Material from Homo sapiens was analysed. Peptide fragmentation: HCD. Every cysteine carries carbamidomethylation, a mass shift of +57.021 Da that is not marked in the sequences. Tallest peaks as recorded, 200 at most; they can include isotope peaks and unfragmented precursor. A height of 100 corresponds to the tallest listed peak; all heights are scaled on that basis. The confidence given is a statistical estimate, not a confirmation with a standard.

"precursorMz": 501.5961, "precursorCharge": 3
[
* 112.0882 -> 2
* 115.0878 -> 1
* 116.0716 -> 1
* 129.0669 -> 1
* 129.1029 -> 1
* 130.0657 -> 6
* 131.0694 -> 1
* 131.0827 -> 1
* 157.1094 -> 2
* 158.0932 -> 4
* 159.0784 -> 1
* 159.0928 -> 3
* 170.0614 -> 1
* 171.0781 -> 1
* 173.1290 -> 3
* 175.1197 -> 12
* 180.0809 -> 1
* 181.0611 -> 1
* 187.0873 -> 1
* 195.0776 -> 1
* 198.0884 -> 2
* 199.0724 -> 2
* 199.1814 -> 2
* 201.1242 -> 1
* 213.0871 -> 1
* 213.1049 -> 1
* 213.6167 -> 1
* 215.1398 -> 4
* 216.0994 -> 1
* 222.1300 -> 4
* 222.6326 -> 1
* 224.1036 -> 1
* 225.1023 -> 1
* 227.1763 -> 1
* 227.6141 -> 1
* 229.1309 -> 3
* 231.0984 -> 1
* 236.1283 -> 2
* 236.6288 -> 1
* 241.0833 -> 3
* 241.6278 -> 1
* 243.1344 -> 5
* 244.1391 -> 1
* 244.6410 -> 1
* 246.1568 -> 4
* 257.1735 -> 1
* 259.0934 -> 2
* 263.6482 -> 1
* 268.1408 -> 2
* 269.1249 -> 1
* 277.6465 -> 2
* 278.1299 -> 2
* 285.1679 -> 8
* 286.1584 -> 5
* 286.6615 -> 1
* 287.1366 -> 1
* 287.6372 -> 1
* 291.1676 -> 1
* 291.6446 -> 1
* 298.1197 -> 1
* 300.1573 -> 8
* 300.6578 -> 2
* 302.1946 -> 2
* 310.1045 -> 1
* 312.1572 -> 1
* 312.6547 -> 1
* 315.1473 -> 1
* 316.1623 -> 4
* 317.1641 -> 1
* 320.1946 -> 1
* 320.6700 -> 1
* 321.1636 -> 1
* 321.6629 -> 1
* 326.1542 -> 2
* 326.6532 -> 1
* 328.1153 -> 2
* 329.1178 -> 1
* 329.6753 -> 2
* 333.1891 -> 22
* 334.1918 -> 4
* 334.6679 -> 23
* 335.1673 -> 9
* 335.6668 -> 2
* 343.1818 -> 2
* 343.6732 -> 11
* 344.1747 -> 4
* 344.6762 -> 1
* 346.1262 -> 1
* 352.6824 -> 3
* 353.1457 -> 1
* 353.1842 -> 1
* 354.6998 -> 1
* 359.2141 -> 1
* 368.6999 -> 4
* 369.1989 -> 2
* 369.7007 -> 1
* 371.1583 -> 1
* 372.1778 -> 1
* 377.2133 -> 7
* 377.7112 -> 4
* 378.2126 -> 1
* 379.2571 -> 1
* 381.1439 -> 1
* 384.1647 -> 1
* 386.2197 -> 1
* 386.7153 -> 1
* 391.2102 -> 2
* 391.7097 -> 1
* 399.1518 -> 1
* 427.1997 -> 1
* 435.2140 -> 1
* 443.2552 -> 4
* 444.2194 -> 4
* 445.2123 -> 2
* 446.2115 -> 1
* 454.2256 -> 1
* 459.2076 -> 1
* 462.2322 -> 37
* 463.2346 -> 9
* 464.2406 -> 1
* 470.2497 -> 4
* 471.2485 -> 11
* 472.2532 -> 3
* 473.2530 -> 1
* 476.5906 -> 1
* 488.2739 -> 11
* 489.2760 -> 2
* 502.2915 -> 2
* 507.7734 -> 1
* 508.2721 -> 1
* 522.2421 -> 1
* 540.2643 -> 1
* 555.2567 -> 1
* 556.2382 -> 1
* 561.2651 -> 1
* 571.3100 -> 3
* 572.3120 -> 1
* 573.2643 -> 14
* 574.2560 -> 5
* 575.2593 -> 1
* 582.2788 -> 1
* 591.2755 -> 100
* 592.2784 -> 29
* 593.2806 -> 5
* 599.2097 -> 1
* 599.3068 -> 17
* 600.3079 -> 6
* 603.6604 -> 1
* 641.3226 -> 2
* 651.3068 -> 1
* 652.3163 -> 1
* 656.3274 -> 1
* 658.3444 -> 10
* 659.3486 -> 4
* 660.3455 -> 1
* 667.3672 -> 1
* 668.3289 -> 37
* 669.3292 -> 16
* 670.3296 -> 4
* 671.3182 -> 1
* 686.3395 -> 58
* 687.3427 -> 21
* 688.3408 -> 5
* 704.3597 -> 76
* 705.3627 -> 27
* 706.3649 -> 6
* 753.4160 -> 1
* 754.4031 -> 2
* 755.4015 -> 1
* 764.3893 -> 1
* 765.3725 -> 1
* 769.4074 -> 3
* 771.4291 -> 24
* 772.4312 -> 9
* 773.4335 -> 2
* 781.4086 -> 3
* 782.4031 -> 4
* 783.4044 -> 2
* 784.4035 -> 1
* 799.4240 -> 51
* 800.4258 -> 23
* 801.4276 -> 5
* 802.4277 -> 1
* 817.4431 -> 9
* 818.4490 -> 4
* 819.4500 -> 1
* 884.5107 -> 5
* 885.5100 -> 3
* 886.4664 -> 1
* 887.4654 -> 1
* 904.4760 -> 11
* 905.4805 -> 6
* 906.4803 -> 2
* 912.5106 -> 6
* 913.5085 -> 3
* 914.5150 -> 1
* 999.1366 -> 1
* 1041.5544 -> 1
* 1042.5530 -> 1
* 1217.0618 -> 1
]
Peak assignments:
y1	175.12
y2	246.16
y3	333.19
y4	462.23
y5	591.28
y6	704.36
y6++	352.68
y7	817.44
y8	904.48
b2	285.17
b3	471.25
b3++	236.13
b4	599.31
b4++	300.16
b5	686.34
b5++	343.67
b6	799.42
b7	912.51
b8	1041.55
y1-H2O	157.11
y1-NH3	158.09
y2-NH3	229.13
y3-NH3	316.16
y4-H2O	444.22
y5-H2O	573.26
y5-H2O++	287.14
y8-H2O	886.47
b2-NH3	268.14
b3-NH3	454.23
b3-NH3++	227.61
b4-NH3	582.28
b4-NH3++	291.64
b5-H2O	668.33
b5-H2O++	334.67
b6-H2O	781.41
b6-NH3	782.40
b6-H2O++	391.21
b11-NH3++	656.33
a2	257.17
a3	443.26
a4	571.31
a5	658.34
a6	771.43
a7	884.51
SA-CO internal	131.08
SA internal	159.08
SL-CO internal	173.13
QS-H2O internal	198.09
LI-CO internal	199.18
SL internal	201.12
IE-CO internal	215.14
QS internal	216.10
LI internal	227.18
EE-CO internal	231.10
EE-H2O internal	241.08
IE internal	243.13
EE internal	259.09
QW internal	315.15
EES-H2O internal	328.12
EES internal	346.13
IEE internal	372.18
IEES internal	459.21
immonium R-NH3	112.09
immonium W	159.09
b3++ isotope	236.63
IE internal isotope	244.14
b4++ isotope	300.66
y3-NH3 isotope	317.16
EES-H2O internal isotope	329.12
y3 isotope	334.19
b5-H2O++ isotope	335.17
b5-H2O++ 2nd isotope	335.67
b5++ isotope	344.17
b5++ 2nd isotope	344.68
y6++ isotope	353.18
b6-H2O++ isotope	391.71
y4 isotope	463.23
y4 2nd isotope	464.24
b3 isotope	472.25
b3 2nd isotope	473.25
a4 isotope	572.31
y5 isotope	592.28
y5 2nd isotope	593.28
b4 isotope	600.31
a5 isotope	659.35
b5-H2O isotope	669.33
b5-H2O 2nd isotope	670.33
b5 isotope	687.34
b5 2nd isotope	688.34
y6 isotope	705.36
y6 2nd isotope	706.36
a6 isotope	772.43
a6 2nd isotope	773.43
b6-NH3 isotope	783.40
b6-NH3 2nd isotope	784.40
b6 isotope	800.43
b6 2nd isotope	801.43
b6 3rd isotope	802.43
y7 isotope	818.45
y7 2nd isotope	819.45
a7 isotope	885.51
y8-H2O isotope	887.47
y8 isotope	905.48
y8 2nd isotope	906.48
b7 isotope	913.51
b7 2nd isotope	914.52
b8 isotope	1042.55
Ranked matches: {"RQWQSLIEESAR": "99%"}
Modified residues: none
Molecular formula: C64H103N21O21
Mass error: +1.8 ppm
Share of listed intensity explained: 88%
Bonds covered: 10 of 11
From protein: Serine/threonine-protein kinase PAK 4 (PAK4, O96013)
Location: 37-48
Species: Homo sapiens
Observed mass: 1501.766 Da
Order taken from the database: R1-Q2